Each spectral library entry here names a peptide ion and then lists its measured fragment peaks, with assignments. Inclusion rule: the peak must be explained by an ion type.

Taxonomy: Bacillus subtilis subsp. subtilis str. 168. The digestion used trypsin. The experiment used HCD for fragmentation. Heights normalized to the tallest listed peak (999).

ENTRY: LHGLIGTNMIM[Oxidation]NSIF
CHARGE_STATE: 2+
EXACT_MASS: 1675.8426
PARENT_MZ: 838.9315
Mass, rel. int., Ion
120.081, 119, imm F
202.082, 153, int NS
223.155, 111, a2
251.151, 999, b2
262.086, 528, int M[Oxidation]N
290.159, 93, b3-H2O
308.172, 814, b3
331.106, 300, int M[Oxidation]NS-H2O
349.118, 353, int M[Oxidation]NS
375.171, 94, int IM[Oxidation]N
393.260, 312, a4
421.256, 718, b4
534.342, 499, b5
692.405, 121, b7
806.443, 370, b8
937.495, 871, b9
1050.573, 591, b10
1197.612, 103, b11
Estimated confidence: 99%

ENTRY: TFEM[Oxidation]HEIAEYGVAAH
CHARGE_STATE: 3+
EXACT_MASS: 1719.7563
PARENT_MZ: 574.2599
Mass, rel. int., Ion
120.081, 280, imm F
129.102, 120, int GV-CO
136.076, 383, imm Y
156.077, 999, y1
157.097, 35, int GV
209.104, 54, y2-H2O
221.129, 714, a2
227.115, 295, y2
249.124, 95, b2
298.151, 175, y3
397.221, 34, y4
414.144, 34, int EM[Oxidation]H
454.242, 200, y5
543.186, 45, int EM[Oxidation]HE
617.306, 113, y6
727.304, 51, b6-CH4SO
791.297, 115, b6
904.381, 35, b7
Estimated confidence: 98%

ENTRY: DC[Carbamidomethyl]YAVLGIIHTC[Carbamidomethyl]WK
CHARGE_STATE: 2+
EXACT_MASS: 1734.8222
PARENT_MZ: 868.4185
Mass, rel. int., Ion
136.076, 604, imm Y
276.064, 999, b2
439.131, 960, b3
510.165, 822, b4
731.329, 281, y5
844.405, 216, y6
1014.517, 307, y8
1127.600, 658, y9
Estimated confidence: 99%